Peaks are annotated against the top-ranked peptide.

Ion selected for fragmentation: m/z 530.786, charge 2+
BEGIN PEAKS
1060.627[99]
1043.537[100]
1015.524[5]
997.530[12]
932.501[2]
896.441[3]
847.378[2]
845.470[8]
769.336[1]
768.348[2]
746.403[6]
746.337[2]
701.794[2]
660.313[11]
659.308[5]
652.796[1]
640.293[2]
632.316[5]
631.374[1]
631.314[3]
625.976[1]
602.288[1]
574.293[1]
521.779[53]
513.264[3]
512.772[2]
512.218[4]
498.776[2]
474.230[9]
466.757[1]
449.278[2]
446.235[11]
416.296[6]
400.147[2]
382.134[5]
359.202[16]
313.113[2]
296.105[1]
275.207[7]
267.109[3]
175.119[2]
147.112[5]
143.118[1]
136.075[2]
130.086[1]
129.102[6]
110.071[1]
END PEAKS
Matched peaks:
y1	147.112
y2	275.207
y5	631.374
y6	746.403
y7	845.470
y8	932.501
y8^2+	466.757
y1-H2O	129.102
y1-NH3	130.086
b6-NH3	640.293
b7-H2O	768.348
b7-NH3	769.336
b8-H2O	896.441
precursor-H2O^2+	521.779
Leading candidate: QSVS[Formyl]NLEKK (medium)

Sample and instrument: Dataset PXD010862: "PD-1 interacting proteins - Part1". Species sampled: Mus musculus. Sample details: material: CD4+ effector T cells; extract: Strep-Tactin affinity purification of PD-1 complexes. The proteins were cleaved with trypsin. Instrument used: Orbitrap Fusion Lumos. Fragment peaks have been charge-reduced to 1+ wherever their charge could be determined.